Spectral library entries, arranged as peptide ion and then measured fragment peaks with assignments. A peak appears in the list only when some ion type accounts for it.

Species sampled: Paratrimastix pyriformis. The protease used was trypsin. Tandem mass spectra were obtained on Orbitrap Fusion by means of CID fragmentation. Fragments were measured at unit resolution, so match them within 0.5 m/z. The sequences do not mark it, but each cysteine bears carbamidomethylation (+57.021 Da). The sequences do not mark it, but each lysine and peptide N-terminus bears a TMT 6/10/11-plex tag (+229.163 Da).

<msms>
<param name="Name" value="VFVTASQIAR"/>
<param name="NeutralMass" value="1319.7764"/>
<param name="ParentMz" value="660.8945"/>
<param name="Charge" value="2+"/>
<ms2>
  <p Mz="301.30" y="2412" ion="a1"/>
  <p Mz="329.33" y="4680" ion="b1"/>
  <p Mz="476.31" y="3271" ion="b2"/>
  <p Mz="547.34" y="803" ion="a3"/>
  <p Mz="575.28" y="3196" ion="b3"/>
  <p Mz="651.73" y="3765" ion="precursor-H2O++"/>
  <p Mz="676.33" y="1162" ion="b4"/>
  <p Mz="746.32" y="3594" ion="y7"/>
  <p Mz="834.48" y="1041" ion="b6"/>
  <p Mz="845.48" y="3042" ion="y8"/>
  <p Mz="944.51" y="1180" ion="b7-H2O"/>
  <p Mz="962.51" y="1492" ion="b7"/>
  <p Mz="992.60" y="10000" ion="y9"/>
  <p Mz="993.79" y="942" ion="y9 13C"/>
  <p Mz="1075.65" y="1687" ion="b8"/>
  <p Mz="1146.77" y="2104" ion="b9"/>
</ms2>
</msms>
Confidence in the match: 99%

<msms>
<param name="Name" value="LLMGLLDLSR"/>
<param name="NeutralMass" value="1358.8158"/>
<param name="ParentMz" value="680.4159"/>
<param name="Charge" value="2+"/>
<ms2>
  <p Mz="315.24" y="1185" ion="a1"/>
  <p Mz="343.27" y="1959" ion="b1"/>
  <p Mz="375.23" y="6535" ion="y3"/>
  <p Mz="456.32" y="2403" ion="b2"/>
  <p Mz="587.29" y="2461" ion="b3"/>
  <p Mz="644.30" y="1495" ion="b4"/>
  <p Mz="671.36" y="2307" ion="precursor-H2O++"/>
  <p Mz="757.49" y="2128" ion="b5"/>
  <p Mz="773.42" y="1985" ion="y7"/>
  <p Mz="904.45" y="2568" ion="y8"/>
  <p Mz="985.60" y="10000" ion="b7"/>
  <p Mz="986.55" y="1955" ion="b7 13C"/>
  <p Mz="1017.63" y="3942" ion="y9"/>
  <p Mz="1098.71" y="849" ion="b8"/>
  <p Mz="1185.76" y="897" ion="b9"/>
</ms2>
</msms>
Confidence in the match: 99%

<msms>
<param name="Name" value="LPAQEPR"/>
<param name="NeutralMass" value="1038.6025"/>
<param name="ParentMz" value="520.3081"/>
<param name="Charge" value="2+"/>
<ms2>
  <p Mz="158.07" y="162" ion="y1-NH3"/>
  <p Mz="175.14" y="773" ion="y1"/>
  <p Mz="254.20" y="315" ion="y2-H2O"/>
  <p Mz="255.19" y="695" ion="y2-NH3"/>
  <p Mz="272.18" y="7407" ion="y2"/>
  <p Mz="315.33" y="1310" ion="a1"/>
  <p Mz="343.28" y="3132" ion="b1"/>
  <p Mz="639.31" y="605" ion="b4"/>
  <p Mz="697.23" y="5215" ion="y6"/>
  <p Mz="698.38" y="424" ion="y6 13C"/>
  <p Mz="740.32" y="804" ion="a5"/>
  <p Mz="768.43" y="10000" ion="b5"/>
  <p Mz="865.41" y="171" ion="b6"/>
</ms2>
</msms>
Confidence in the match: 99%

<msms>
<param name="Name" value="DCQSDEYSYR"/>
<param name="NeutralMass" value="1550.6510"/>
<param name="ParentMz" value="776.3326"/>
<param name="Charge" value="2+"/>
<ms2>
  <p Mz="321.24" y="460" ion="y2-NH3"/>
  <p Mz="345.21" y="1703" ion="b1"/>
  <p Mz="477.21" y="433" ion="a2"/>
  <p Mz="505.18" y="357" ion="b2"/>
  <p Mz="588.27" y="3557" ion="y4"/>
  <p Mz="633.28" y="1062" ion="b3"/>
  <p Mz="699.28" y="523" ion="y5-H2O"/>
  <p Mz="717.26" y="8667" ion="y5"/>
  <p Mz="718.34" y="717" ion="y5 13C"/>
  <p Mz="720.34" y="671" ion="b4"/>
  <p Mz="767.16" y="1821" ion="precursor-H2O++"/>
  <p Mz="817.27" y="412" ion="b5-H2O"/>
  <p Mz="832.42" y="336" ion="y6"/>
  <p Mz="835.29" y="10000" ion="b5"/>
  <p Mz="919.50" y="860" ion="y7"/>
  <p Mz="964.38" y="4260" ion="b6"/>
  <p Mz="1047.49" y="725" ion="y8"/>
  <p Mz="1127.48" y="1830" ion="b7"/>
  <p Mz="1196.57" y="1106" ion="b8-H2O"/>
  <p Mz="1207.54" y="2573" ion="y9"/>
  <p Mz="1214.53" y="985" ion="b8"/>
  <p Mz="1359.57" y="622" ion="b9-H2O"/>
  <p Mz="1377.63" y="613" ion="b9"/>
</ms2>
</msms>
Confidence in the match: 99%